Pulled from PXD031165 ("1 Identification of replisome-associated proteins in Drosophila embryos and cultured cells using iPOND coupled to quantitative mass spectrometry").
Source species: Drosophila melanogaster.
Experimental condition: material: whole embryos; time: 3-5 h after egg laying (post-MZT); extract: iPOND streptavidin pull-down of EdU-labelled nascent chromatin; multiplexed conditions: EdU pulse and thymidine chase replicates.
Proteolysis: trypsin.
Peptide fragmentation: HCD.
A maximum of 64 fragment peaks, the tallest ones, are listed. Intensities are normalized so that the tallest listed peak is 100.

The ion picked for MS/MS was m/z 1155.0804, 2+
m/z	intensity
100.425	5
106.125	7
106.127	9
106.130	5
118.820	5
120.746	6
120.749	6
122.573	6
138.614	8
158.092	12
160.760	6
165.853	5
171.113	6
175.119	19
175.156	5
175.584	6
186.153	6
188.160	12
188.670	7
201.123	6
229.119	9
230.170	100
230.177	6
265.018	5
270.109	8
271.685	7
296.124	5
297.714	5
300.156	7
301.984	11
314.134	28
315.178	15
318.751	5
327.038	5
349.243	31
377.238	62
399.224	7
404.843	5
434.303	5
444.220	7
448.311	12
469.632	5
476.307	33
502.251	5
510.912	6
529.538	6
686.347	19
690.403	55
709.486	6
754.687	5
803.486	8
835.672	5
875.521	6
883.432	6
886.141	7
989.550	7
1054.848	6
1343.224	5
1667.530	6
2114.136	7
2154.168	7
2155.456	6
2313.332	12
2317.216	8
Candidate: [TMT6plex]-FVVDLADSVAPTDIEEGM[Oxidation]R - high
Formula: C97[13C]4H162N23[15N]O35S; Theoretical neutral mass: 2308.1460 Da; Error: +0.1 ppm; Explained intensity: 58%; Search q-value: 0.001; From protein: 26S proteasome regulatory subunit 7 (Rpt1, Q7KMQ0); Residues: 121-139; Neutral mass: 2308.146 Da; Stretches of unproven order: V3-D4, A6-D7, S8-M18
Annotation: y1-NH3 at 158.092, y1 at 175.119, cleaved tag at 230.170, int. PTD-H2O at 296.124, int. DLA at 300.156, int. PTD at 314.134, y3-CH4SO at 315.178, a1 at 349.243, b1 at 377.238, int. VDLA at 399.224, y4-CH4SO at 444.220, a2 at 448.311, b2 at 476.307, y6-CH4SO at 686.347, b4 at 690.403, b5 at 803.486, b7 at 989.550